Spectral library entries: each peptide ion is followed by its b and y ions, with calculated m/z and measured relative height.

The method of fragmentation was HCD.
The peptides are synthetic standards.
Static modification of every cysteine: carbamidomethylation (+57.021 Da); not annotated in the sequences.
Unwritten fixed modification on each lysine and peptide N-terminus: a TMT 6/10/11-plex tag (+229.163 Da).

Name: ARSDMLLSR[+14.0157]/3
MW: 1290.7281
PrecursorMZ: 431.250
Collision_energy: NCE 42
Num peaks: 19
189.135 589 y1
229.158 210 b2++
272.674 60 b3++
276.167 270 y2
301.207 130 b1
330.187 999 b4++
389.251 420 y3
395.708 160 b5++
452.250 90 b6++
457.308 10 b2
502.335 250 y4
508.792 10 b7++
544.340 20 b3
633.375 190 y5
659.367 60 b4
748.402 50 y6
790.408 40 b5
835.434 80 y7
903.492 30 b6

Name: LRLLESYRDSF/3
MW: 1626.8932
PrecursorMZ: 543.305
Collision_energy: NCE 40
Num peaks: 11
166.086 814 y1
250.181 759 b2++
253.118 166 y2
343.254 777 b1
363.265 240 b4++
427.787 574 b5++
471.303 833 b6++
552.834 370 b7++
774.342 999 y6
903.384 888 y7
1016.468 296 y8

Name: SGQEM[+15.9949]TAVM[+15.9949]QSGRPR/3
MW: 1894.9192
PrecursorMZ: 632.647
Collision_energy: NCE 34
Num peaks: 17
175.119 30 y1
243.151 20 y4++
272.172 90 y2
286.667 20 y5++
317.202 10 b1
350.696 30 y6++
424.214 20 y7++
473.748 20 y8++
502.282 30 b3
509.267 50 y9++
559.790 10 y10++
572.326 20 y5
631.325 60 b4
633.308 999 y11++
700.385 10 y6
812.885 10 b13++
950.445 20 b7

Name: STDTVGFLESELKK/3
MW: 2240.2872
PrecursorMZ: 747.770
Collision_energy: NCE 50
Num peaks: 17
317.202 220 b1
376.276 280 y1
418.250 100 b2
423.812 20 y3++
533.277 999 b3
634.325 519 b4
733.393 170 b5
733.534 60 y2
790.414 440 b6
846.618 30 y3
937.483 140 b7
975.660 10 y4
1050.567 40 b8
1062.692 30 y5
1179.609 30 b9
1191.735 10 y6
1266.641 10 b10

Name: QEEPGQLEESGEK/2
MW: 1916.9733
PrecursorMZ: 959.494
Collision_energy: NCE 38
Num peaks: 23
358.229 569 b1
376.276 500 y1
487.271 799 b2
505.318 120 y2
562.340 260 y3
616.314 999 b3
649.372 420 y4
651.841 40 y10++
713.367 70 b4
770.388 100 b5
778.414 250 y5
898.447 250 b6
907.457 220 y6
1011.531 90 b7
1020.541 170 y7
1140.573 110 b8
1205.621 60 y9
1269.616 80 b9
1302.674 440 y10
1356.648 20 b10
1431.716 40 y11
1542.712 40 b12
1560.759 60 y12

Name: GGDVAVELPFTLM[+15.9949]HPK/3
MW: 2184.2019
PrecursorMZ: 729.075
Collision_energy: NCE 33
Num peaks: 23
237.168 10 y2++
305.697 60 y3++
376.276 140 y1
379.215 20 y4++
459.240 170 b3
473.328 999 y2
486.281 30 y6++
558.308 130 b4
608.341 30 y8++
610.387 110 y3
629.346 440 b5
728.414 270 b6
729.405 110 y10++
757.423 30 y4
857.457 659 b7
870.507 20 y5
970.541 420 b8
971.555 190 y6
1067.593 10 b9
1214.662 20 b10
1215.676 40 y8
1315.710 10 b11
1428.794 10 b12

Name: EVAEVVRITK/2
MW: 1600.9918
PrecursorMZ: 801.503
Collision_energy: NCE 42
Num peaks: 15
359.213 999 b1
376.276 639 y1
458.281 470 b2
477.323 310 y2
506.803 100 b7++
529.318 420 b3
572.866 80 y8++
590.407 360 y3
622.400 160 y9++
658.361 819 b4
757.429 569 b5
856.498 290 b6
944.645 140 y6
1144.725 250 y8
1243.794 270 y9

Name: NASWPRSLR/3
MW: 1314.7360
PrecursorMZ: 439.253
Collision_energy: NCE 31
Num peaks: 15
175.119 367 y1
288.203 31 y2
314.698 112 y5++
344.213 122 b1
375.235 133 y3
407.738 31 y6++
415.250 306 b2
451.254 41 y7++
471.261 92 b6++
486.772 92 y8++
502.282 999 b3
514.777 133 b7++
571.319 184 b8++
628.389 51 y5
688.362 163 b4

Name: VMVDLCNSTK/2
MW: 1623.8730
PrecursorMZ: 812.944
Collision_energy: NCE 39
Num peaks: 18
329.239 999 b1
376.276 470 y1
460.279 729 b2
477.323 240 y2
559.348 220 b3
564.355 210 y3
674.374 749 b4
678.398 170 y4
787.459 130 b5
838.429 170 y5
947.489 70 b6
951.513 230 y6
1061.532 60 b7
1066.540 140 y7
1148.564 40 b8
1165.608 80 y8
1249.612 10 b9
1296.649 110 y9

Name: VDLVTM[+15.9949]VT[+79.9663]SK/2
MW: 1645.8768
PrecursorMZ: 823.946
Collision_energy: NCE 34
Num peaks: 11
329.239 340 b1
376.276 300 y1
444.266 999 b2
463.308 609 y2
557.350 539 b3
656.418 579 b4
757.466 270 b5
904.501 60 b6
991.473 20 y6
1003.570 50 b7
1203.626 20 y8

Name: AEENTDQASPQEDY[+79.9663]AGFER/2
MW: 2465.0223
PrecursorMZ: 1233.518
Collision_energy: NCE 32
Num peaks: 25
175.119 310 y1
301.207 210 b1
304.162 80 y2
430.250 270 b2
451.230 90 y3
508.251 150 y4
559.292 250 b3
579.289 90 y5
673.335 210 b4
774.383 180 b5
822.318 659 y6
889.410 999 b6
937.345 160 y7
1017.469 330 b7
1066.388 50 y8
1088.506 460 b8
1175.538 909 b9
1291.499 659 y10
1378.531 270 y11
1449.568 140 y12
1529.692 80 b12
1577.627 90 y13
1644.719 160 b13
1793.701 60 y15
1907.744 50 y16